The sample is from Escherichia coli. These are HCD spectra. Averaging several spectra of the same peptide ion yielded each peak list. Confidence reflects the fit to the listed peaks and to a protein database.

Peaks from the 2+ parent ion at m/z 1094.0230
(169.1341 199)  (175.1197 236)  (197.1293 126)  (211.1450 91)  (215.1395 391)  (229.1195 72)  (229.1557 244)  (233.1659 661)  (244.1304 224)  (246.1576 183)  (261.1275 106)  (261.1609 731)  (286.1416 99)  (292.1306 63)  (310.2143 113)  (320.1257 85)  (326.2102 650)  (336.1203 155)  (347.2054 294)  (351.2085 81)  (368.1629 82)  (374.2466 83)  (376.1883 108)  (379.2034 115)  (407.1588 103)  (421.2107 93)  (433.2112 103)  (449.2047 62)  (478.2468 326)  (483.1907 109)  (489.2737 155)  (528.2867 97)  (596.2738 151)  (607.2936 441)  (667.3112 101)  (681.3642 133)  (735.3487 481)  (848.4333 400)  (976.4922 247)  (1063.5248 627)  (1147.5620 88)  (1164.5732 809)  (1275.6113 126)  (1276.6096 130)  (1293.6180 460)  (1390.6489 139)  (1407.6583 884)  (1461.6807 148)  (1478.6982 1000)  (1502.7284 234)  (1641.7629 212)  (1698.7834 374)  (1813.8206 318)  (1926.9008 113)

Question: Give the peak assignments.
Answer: y1 (175.1197), y2 (246.1576), y3 (347.2054), y4 (478.2468), y5 (607.2936), y6 (735.3487), y7 (848.4333), y8 (976.4922), y9 (1063.5248), y10 (1164.5732), y11 (1293.6180), y12 (1407.6583), y13 (1478.6982), y14 (1641.7629), y15 (1698.7834), y16 (1813.8206), y17 (1926.9008), b2 (261.1609), b3 (374.2466), b4 (489.2737), y11-H2O (1275.6113), y13-NH3 (1461.6807), b5-H2O (528.2867), a2 (233.1659), LD internal (229.1195), LDG internal (286.1416), GYA internal (292.1306), DGY internal (336.1203), DGYA internal (407.1588), LDGY internal (449.2047), y11-H2O M+1 (1276.6096)

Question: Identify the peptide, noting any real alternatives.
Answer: FLLDGYANETSQLQEMTAR
Confidence: confident, 99%